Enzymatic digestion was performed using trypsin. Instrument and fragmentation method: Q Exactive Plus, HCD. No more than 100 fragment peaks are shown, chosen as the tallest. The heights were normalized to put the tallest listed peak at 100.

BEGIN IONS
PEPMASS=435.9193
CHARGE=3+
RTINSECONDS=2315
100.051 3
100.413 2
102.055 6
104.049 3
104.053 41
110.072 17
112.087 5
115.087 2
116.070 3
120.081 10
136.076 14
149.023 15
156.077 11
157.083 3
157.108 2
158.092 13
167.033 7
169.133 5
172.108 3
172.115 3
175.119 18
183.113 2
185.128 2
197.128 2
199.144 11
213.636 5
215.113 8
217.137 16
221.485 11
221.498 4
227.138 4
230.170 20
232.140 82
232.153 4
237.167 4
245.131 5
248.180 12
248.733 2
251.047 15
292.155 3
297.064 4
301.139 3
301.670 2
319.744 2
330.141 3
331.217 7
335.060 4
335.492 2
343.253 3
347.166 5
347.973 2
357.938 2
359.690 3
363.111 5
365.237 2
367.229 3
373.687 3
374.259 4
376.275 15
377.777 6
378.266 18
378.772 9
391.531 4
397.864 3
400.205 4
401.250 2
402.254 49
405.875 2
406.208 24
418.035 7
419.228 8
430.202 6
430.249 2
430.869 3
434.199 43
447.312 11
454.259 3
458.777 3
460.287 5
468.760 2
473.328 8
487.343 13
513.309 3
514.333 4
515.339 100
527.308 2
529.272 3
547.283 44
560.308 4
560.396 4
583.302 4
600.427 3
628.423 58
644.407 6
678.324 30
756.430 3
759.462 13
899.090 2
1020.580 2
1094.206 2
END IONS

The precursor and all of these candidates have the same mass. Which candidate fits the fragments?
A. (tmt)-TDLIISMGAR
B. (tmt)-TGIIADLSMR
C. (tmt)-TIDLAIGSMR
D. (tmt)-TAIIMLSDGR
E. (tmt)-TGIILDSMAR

Pick D, (tmt)-TAIIMLSDGR.

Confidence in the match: confident
Marked peaks:
mz,ion
104.053,immonium M
112.087,immonium R-17
157.108,y1-18
158.092,y1-17
175.119,y1
185.128,int AI
215.113,y2-17
217.137,int IM-28
230.170,whole tag
232.140,y2
245.131,int IM
330.141,y3-17
331.217,b1
347.166,y3
374.259,a2
402.254,b2
434.199,y4
487.343,a3
515.339,b3
529.272,y5-18
547.283,y5
600.427,a4
628.423,b4
678.324,y6
759.462,b5